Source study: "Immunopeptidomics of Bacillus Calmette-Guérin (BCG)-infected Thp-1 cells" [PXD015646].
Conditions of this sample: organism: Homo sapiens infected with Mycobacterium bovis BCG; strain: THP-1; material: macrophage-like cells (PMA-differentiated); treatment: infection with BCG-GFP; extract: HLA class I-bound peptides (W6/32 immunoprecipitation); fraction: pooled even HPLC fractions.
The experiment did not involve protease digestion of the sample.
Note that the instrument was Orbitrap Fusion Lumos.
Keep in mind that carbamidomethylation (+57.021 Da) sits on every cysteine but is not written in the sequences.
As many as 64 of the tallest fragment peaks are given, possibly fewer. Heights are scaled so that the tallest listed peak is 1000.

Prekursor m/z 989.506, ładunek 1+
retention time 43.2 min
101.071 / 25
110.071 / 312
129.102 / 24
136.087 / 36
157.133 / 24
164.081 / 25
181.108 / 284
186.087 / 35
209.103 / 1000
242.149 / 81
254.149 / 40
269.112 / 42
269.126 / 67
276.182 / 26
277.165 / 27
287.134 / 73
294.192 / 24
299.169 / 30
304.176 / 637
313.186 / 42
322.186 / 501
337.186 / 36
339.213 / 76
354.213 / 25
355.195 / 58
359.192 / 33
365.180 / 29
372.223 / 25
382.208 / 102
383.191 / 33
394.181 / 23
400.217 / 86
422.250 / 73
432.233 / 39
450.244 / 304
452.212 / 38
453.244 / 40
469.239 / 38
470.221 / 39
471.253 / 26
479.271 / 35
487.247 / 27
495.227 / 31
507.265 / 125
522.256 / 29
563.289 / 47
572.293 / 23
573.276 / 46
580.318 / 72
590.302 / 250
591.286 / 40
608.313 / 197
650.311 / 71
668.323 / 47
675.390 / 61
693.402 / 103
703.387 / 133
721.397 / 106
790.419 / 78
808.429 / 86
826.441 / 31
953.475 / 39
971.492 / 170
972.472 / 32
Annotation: 101.071 imm(Q); 110.071 imm(H); 181.108 a2; 186.087 int. QG; 209.103 b2; 242.149 int. IQ; 269.112 y2; 269.126 int. QGT-H2O; 287.134 int. QGT; 294.192 a3; 299.169 int. IQG; 313.186 int. AIQ; 322.186 b3; 359.192 int. GTLS; 400.217 int. IQGT; 422.250 a4; 432.233 b4-H2O; 450.244 b4; 479.271 a5; 507.265 b5; 522.256 y5-H2O; 580.318 a6; 590.302 b6-H2O; 591.286 b6-NH3; 608.313 b6; 650.311 y6-H2O; 668.323 y6; 693.402 a7; 703.387 b7-H2O; 721.397 b7; 790.419 b8-H2O; 808.429 b8; 971.492 prec-H2O; 972.472 prec-NH3
Best match: HAIQGTLSY
Probability: 99%
Mods: none; Chemical formula: C44H68N12O14; Calculated monoisotopic mass: 988.4978 Da; Share of listed intensity explained: 73%; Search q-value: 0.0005; From protein: Neurogenic locus notch homolog protein 2 (NOTCH2, Q04721); Protein positions: 1653-1661; Neutral mass: 988.499 Da